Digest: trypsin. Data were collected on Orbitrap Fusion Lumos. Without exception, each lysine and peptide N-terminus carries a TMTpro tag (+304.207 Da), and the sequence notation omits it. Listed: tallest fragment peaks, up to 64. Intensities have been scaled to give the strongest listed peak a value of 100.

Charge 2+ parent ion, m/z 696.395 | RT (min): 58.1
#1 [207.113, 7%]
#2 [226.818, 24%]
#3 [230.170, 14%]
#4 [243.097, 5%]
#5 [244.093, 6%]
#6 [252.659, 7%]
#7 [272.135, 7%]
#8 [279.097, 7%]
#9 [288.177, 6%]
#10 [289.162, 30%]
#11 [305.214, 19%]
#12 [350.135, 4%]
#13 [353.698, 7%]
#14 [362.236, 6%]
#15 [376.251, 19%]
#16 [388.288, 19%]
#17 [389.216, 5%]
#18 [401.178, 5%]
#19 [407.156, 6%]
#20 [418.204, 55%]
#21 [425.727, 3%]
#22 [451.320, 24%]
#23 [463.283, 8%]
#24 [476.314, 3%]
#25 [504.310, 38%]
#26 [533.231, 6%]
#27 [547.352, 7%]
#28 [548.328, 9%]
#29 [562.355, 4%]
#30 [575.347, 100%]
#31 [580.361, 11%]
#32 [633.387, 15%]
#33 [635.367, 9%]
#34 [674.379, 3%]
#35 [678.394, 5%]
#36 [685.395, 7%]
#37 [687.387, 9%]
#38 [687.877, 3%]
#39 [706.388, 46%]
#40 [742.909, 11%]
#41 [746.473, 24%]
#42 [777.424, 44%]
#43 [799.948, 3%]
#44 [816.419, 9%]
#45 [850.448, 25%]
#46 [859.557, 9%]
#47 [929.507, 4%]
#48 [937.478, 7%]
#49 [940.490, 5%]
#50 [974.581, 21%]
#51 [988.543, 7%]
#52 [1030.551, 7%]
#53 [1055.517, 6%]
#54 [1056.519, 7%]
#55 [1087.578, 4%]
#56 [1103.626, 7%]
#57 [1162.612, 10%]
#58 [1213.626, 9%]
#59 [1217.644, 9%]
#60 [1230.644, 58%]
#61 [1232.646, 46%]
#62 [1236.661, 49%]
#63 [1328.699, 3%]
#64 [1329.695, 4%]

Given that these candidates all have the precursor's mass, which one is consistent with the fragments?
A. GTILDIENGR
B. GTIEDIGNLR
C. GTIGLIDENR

C fits best.

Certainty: 0.99
Explained peaks:
y(2)-NH3: 272.135
y(2): 289.162
tag ion: 305.214
b(1): 362.236
y(3)-NH3: 401.178
y(3): 418.204
b(2): 463.283
y(4): 533.231
b(4): 633.387
precursor-H2O++: 687.387
precursor-NH3++: 687.877
b(5): 746.473
y(7): 816.419
b(6): 859.557
y(8): 929.507
b(7): 974.581
y(9): 1030.551
b(8): 1103.626